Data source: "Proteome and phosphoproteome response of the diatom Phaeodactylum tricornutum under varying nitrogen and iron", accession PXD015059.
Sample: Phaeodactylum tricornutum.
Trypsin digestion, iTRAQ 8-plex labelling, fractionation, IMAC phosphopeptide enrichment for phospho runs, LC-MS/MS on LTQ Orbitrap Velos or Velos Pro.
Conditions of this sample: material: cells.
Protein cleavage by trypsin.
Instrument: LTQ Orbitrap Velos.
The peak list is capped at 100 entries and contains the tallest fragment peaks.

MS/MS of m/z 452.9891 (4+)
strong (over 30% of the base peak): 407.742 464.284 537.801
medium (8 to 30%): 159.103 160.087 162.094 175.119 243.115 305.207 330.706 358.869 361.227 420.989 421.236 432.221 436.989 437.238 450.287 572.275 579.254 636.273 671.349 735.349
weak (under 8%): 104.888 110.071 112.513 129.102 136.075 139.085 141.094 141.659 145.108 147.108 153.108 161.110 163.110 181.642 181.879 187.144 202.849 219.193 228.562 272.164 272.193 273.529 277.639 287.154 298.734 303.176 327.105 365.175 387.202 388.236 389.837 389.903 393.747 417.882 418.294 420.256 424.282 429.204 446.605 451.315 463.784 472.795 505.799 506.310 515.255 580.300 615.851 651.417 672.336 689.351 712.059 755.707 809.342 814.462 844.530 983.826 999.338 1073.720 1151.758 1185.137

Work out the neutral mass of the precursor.
Mass (neutral) 1807.927 Da, computed as (m/z − 1.00728) × 4.

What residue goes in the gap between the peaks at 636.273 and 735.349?
The spacing of 99.076 matches valine (V), whose residue mass is 99.068.

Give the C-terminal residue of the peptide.
Arginine (R).

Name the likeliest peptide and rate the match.
[iTRAQ8plex]-ARQPGIM[Oxidation]VGM[Oxidation]EQR (very strong)

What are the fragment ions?
ion	m/z
y_1	175.119
y_2	303.176
y_3	432.221
y_4	579.254
y_5	636.273
y_6	735.349
b_3(2+)	330.706
b_5(2+)	407.742
b_6(2+)	464.284
b_7(2+)	537.801
b_9(2+)	615.851
y_4-CH4SO	515.255
y_5-CH4SO	572.275
p-CH4SO(4+)	436.989
p-CH4SO(4+) iso1	437.238

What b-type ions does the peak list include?
b3, b5, b6, b7 and b9.

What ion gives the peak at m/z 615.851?
The signal at m/z 615.851 corresponds to b_9(2+), namely the first 9 residues (ARQPGIMVG), charge 2+.